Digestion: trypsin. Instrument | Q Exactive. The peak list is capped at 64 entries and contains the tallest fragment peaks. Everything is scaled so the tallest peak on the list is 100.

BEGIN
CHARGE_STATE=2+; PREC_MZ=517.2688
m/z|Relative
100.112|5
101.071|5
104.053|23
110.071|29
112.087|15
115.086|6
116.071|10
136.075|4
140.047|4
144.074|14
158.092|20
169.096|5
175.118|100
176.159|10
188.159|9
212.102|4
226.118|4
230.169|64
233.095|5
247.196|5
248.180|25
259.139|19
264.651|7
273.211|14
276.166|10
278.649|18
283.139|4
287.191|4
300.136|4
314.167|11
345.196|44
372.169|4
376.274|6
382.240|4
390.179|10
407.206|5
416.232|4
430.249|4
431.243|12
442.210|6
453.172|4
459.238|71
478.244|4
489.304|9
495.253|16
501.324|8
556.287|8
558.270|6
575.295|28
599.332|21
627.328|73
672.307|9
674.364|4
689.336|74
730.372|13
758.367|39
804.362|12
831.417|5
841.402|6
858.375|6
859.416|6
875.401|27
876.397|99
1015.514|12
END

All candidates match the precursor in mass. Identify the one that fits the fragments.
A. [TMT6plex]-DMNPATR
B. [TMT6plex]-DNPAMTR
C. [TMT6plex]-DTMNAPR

Best fit: B

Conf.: 99%
Marked peaks: y1 175.118; y2 276.166; y3 407.206; y4 478.244; y5 575.295; y6 689.336; b1 345.196; b2 459.238; b3 556.287; b4 627.328; b5 758.367; b6 859.416; y1-NH3 158.092; y2-NH3 259.139; y3-NH3 390.179; y5-NH3 558.270; y6-NH3 672.307; b2-NH3 442.210; b6-H2O 841.402; a2 431.243; a4 599.332; a5 730.372; a6 831.417; int PA 169.096; int NP 212.102; int MT 233.095; int NPA 283.139; int PAM 300.136; immonium M 104.053; immonium R-NH3 112.087; tag ion 230.169